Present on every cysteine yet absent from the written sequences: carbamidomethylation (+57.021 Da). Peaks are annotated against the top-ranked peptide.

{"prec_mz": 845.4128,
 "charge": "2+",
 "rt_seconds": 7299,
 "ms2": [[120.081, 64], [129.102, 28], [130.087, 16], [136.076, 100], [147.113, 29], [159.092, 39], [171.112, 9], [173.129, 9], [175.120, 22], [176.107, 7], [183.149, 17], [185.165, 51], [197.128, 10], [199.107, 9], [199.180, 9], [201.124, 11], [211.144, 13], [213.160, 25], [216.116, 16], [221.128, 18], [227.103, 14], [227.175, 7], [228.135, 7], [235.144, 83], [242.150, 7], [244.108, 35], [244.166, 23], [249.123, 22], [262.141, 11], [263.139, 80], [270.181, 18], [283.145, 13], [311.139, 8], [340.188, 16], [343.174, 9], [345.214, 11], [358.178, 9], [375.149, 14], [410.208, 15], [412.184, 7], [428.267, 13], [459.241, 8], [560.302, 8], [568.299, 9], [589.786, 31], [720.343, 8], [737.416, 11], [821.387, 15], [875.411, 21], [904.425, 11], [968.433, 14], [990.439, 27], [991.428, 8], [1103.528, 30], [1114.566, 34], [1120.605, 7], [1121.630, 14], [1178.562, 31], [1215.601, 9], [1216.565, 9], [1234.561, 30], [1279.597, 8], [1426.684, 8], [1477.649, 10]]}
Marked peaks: 185.165 -> a(2); 159.092 -> Imm-W; 1103.528 -> y(10); 1234.561 -> y(11); 147.113 -> y(1); 129.102 -> y(1)-H2O; 990.439 -> y(9); 213.160 -> b(2); 244.166 -> y(2); 875.411 -> y(8); 270.181 -> b(3); 130.087 -> y(1)-NH3; 375.149 -> int. GWM; 345.214 -> y(3); 1477.649 -> y(13); 1216.565 -> y(11)-H2O; 560.302 -> y(5)
Possible peptides: {"LVGWMLDGEETNTPK": 0.99}
Calculated monoisotopic mass: 1688.8080 Da
Explained intensity: 30%
Backbone bonds with an ion: 10 of 14
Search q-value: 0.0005
Measured neutral mass: 1688.811 Da
Order not fixed by the main ion series: L1-V2, G8-E10, T11-N12

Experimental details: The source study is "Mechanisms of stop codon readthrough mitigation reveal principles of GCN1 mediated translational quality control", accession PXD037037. Organisms in this study: Caenorhabditis elegans and Homo sapiens. The digestion used trypsin. Mass spectrometer Q Exactive HF, fragmentation HCD.